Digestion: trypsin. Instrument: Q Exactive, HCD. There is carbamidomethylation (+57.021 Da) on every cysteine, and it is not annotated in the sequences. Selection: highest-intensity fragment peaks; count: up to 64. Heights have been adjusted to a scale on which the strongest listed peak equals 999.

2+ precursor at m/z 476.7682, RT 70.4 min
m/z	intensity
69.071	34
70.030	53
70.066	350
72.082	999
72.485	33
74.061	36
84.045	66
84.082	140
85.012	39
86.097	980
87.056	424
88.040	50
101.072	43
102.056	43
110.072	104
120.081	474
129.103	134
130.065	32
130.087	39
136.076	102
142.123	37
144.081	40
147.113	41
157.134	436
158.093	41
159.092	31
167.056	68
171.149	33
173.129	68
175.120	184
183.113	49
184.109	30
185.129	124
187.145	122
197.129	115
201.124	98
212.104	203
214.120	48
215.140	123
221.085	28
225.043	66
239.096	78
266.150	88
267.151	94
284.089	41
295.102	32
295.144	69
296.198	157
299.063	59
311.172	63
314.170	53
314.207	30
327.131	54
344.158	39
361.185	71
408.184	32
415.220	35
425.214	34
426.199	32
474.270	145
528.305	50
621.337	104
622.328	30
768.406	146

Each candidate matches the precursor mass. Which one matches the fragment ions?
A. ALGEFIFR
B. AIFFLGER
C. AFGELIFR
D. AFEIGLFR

Option B.

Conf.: confident
Explained peaks:
86.097 imm L/I
120.081 imm F
157.134 a2
175.120 y1
768.406 y6
474.270 y4
185.129 b2
621.337 y5
361.185 y3
84.045 imm E-H2O
311.172 y5^2+
102.056 imm E
158.093 y1-NH3
344.158 y3-NH3